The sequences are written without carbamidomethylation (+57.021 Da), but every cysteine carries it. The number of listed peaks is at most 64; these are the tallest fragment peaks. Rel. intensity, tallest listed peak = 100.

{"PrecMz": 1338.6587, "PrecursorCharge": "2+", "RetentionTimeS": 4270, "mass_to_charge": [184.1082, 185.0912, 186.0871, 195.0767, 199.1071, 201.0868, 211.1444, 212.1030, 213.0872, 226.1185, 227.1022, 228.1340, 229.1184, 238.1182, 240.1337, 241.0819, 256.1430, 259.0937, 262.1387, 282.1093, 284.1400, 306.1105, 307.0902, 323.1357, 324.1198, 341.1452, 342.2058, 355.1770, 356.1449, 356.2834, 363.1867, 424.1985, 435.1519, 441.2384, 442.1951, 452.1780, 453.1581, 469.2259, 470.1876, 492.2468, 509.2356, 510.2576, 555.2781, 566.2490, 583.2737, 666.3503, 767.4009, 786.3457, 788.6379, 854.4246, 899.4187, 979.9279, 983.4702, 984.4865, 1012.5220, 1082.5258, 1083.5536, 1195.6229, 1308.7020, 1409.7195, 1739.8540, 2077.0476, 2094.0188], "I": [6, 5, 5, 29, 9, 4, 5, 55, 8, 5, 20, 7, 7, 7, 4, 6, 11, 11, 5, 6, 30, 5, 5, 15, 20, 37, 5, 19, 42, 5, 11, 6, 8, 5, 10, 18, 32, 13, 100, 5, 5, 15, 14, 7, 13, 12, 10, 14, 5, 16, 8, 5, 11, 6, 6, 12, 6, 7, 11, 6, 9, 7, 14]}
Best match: NPEEIPWASTGADIIVESTGVFTDK (0.99)
Modifications: none; Molecular formula: C119H182N28O42; Theoretical neutral mass: 2675.2966 Da; Mass error: +2.3 ppm; Share of listed intensity explained: 82%; Bond coverage: 15 of 24; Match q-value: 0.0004; Precursor neutral mass: 2675.303 Da
Fragment matches: 262.14: y(2) +DK, 363.19: y(3) +T, 510.26: y(4) +F, 666.35: y(6) +GV, 767.40: y(7) +T, 854.42: y(8) +S, 983.47: y(9) +E, 1082.53: y(10) +V, 1195.62: y(11) +I, 1308.70: y(12) +I, 1739.85: y(17), 2094.02: y(20) +PWA, 212.10: b(2) +NP, 341.15: b(3) +E, 470.19: b(4) +E, 583.27: b(5) +I, 492.25: y(4)-18, 2077.05: y(20)-17, 195.08: b(2)-17, 323.14: b(3)-18, 324.12: b(3)-17, 452.18: b(4)-18, 453.16: b(4)-17, 566.25: b(5)-17, 184.11: a(2), 442.20: a(4), 555.28: a(5), 199.11: int PE-28, 211.14: int IP, 227.10: int PE, 229.12: int DI, 241.08: int EE-18, 256.14: int PW-28, 259.09: int EE, 284.14: int PW, 355.18: int PWA, 356.14: int PEE, 469.23: int PEEI

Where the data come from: Digested with trypsin. MS/MS fragmentation: HCD.